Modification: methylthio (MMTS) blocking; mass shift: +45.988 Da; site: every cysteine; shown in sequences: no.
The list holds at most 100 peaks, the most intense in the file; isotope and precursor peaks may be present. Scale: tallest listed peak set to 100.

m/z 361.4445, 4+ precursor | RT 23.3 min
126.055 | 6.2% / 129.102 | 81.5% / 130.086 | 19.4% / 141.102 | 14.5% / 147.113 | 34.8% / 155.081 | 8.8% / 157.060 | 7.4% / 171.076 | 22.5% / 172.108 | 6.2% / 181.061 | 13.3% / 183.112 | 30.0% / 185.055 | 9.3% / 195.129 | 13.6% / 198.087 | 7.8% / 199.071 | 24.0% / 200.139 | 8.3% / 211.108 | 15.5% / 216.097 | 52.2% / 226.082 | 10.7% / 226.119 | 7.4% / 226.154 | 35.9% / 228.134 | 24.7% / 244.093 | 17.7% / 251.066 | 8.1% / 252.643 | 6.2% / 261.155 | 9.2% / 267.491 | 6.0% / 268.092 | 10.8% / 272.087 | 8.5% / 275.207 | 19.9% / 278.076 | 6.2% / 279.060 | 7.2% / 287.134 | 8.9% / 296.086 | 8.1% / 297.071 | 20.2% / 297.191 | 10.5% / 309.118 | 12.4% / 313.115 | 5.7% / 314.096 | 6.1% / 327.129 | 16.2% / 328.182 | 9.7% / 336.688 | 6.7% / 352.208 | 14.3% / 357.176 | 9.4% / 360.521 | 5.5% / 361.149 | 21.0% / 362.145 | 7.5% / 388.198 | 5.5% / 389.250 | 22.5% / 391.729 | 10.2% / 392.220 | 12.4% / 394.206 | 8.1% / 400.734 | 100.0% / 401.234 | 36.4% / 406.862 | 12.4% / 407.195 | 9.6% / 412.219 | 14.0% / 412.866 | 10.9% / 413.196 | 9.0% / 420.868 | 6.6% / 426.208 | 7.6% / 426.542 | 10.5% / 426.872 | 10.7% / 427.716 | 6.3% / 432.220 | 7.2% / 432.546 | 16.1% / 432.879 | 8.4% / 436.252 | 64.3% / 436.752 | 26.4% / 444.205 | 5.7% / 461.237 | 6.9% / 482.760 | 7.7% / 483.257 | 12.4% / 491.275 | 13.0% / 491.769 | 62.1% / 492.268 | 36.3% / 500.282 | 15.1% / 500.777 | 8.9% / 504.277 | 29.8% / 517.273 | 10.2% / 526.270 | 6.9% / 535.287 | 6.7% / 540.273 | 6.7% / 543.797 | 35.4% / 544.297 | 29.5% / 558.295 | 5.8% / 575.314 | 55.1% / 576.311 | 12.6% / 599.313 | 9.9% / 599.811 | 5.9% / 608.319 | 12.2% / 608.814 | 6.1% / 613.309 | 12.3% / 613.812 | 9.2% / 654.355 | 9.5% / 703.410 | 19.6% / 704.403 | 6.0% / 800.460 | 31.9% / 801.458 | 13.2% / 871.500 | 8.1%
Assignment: no confident match
Neutral mass: 1441.749 Da

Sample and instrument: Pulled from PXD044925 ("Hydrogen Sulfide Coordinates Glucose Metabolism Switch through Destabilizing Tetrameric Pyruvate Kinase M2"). The sample was taken from Homo sapiens. Experimental condition: strain: MDA-MB-231; material: cell lysate; treatment: sodium hydrosulfide (NaHS); dose: 100 nM for 30 min; extract: anti-PKM2 immunoprecipitation. Protein digestion was performed with trypsin. Fragmentation: HCD.